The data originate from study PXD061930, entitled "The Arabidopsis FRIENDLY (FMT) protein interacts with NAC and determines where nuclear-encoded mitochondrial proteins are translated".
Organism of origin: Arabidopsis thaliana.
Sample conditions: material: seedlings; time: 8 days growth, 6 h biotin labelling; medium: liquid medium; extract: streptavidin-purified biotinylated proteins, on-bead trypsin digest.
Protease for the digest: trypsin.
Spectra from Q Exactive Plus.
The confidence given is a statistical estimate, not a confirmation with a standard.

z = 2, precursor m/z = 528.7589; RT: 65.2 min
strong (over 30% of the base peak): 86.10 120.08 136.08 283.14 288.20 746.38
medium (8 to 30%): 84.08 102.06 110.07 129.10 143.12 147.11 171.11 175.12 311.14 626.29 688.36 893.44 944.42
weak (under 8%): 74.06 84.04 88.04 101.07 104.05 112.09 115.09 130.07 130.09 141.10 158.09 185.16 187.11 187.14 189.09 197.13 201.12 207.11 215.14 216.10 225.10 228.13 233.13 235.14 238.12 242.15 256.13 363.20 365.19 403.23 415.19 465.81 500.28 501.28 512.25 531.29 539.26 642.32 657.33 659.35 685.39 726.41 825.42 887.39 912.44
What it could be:
1. YFSQQDLR (99%)
Elemental formula: C47H69N13O15
Theoretical neutral mass: 1055.5036 Da
Error: -0.3 ppm
Share of listed intensity explained: 65%
Bonds covered: 7 of 7
Residues the ladder does not order: none
Annotation: 84.04 = Q-NH3 immonium, 86.10 = L/I immonium, 88.04 = D immonium, 101.07 = Q immonium, 112.09 = R-NH3 immonium, 120.08 = F immonium, 136.08 = Y immonium, 158.09 = y(1)-NH3+, 175.12 = y(1)+, 216.10 = int(SQ), 283.14 = a(2)+, 288.20 = y(2)+, 311.14 = b(2)+, 403.23 = y(3)+, 531.29 = y(4)+, 642.32 = y(5)-NH3+, 659.35 = y(5)+, 746.38 = y(6)+, 893.44 = y(7)+